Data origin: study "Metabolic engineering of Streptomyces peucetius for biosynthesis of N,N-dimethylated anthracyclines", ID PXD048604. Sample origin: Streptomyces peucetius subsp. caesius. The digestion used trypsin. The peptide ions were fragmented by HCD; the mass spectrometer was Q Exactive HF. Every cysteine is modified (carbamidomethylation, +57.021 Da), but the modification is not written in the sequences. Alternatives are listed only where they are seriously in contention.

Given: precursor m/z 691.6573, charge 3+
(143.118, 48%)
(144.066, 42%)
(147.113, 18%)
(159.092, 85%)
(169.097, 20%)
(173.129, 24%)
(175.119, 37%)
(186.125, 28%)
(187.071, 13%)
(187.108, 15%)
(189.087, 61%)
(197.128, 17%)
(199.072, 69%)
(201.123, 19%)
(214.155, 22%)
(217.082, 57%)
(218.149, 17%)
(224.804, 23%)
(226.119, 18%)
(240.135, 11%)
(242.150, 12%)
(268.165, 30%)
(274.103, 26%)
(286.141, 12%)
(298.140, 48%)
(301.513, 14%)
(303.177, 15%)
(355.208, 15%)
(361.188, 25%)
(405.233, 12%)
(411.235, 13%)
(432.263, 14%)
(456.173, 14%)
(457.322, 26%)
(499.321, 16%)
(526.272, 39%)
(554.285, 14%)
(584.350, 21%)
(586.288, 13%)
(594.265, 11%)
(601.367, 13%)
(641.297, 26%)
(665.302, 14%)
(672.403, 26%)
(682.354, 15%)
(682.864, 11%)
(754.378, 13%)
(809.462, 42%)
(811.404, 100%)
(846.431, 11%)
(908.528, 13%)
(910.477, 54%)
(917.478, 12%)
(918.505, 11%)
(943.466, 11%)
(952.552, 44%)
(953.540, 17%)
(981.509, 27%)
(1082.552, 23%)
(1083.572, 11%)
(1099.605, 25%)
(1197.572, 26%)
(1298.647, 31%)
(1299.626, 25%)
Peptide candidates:
  DTVSGEWTDTAVGLDGNHAK | confident, 99%
Modifications: none; Elemental formula: C87H133N25O34; Calculated mass: 2071.9447 Da; Precursor error: +2.6 ppm; Share of listed intensity explained: 48%; Cleavages seen: 12 of 19; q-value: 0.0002; Measured neutral mass: 2071.950 Da; Order not fixed by the main ion series: D1-T2, V3-T8, G16-N17
Peaks accounted for: y1+ = 147.113; immonium W = 159.092; internal VS-H2O = 169.097; internal GE = 187.071; internal VS = 187.108; a2+ = 189.087; b2-H2O+ = 199.072; y2-NH3+ = 201.123; b2+ = 217.082; y2+ = 218.149; internal SGE = 274.103; internal GLD = 286.141; b3-H2O+ = 298.140; y3+ = 355.208; y5+ = 526.272; y6+ = 641.297; y7+ = 754.378; y8+ = 811.404; y9+ = 910.477; y10+ = 981.509; y11+ = 1082.552; y12+ = 1197.572